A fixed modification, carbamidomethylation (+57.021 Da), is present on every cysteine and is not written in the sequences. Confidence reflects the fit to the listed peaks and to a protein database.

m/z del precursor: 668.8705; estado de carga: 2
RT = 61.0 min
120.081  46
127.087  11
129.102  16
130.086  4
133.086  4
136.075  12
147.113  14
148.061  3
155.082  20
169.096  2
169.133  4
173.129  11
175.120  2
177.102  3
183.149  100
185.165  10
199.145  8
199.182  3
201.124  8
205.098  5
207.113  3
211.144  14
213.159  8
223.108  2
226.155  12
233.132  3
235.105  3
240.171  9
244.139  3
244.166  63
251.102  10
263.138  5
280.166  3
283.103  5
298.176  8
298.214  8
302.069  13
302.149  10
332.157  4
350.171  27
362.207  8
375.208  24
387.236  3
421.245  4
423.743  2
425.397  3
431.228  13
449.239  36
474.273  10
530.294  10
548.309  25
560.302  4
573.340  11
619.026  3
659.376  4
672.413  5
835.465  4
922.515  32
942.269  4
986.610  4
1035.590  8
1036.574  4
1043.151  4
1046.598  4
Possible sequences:
#1 FGPISYVVVMPK [0.99]
Modifications: none
Calculated monoisotopic mass: 1335.7261 Da
Error: +0.3 ppm
Share of listed intensity explained: 51%
Backbone bonds with an ion: 10 of 11
Measured neutral mass: 1335.726 Da
Ion assignments: [(244.166, "y2"), (120.081, "F immonium"), (449.239, "int(SYVV)"), (922.515, "y8"), (350.171, "int(SYV)"), (375.208, "y3"), (129.102, "y1-18"), (147.113, "y1"), (136.075, "Y immonium"), (226.155, "y2-18"), (573.340, "y5"), (474.273, "y4"), (302.149, "b3"), (362.207, "int(YVV)"), (1035.590, "y9"), (298.176, "int(PIS)"), (298.214, "int(VVV)"), (672.413, "y6"), (205.098, "b2"), (835.465, "y7"), (130.086, "y1-17"), (659.376, "int(PISYVV)"), (177.102, "a2"), (280.166, "int(PIS-18)")]

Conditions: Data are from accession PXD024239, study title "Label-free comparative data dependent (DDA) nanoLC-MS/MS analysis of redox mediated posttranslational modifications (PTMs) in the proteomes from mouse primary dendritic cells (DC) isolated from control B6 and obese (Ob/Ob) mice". Material from Mus musculus was analysed. Splenic dendritic cells (Flt3-L expanded) lysed; reduced (TCEP), alkylated (iodoacetamide), digested with Lys-C, trypsin and Glu-C; C18 desalted. Easy nLC 1000, 120 min gradient, Q Exactive HF positive DDA top15 HCD; technical duplicates. For digestion, trypsin was used. Data acquired on Q Exactive HF.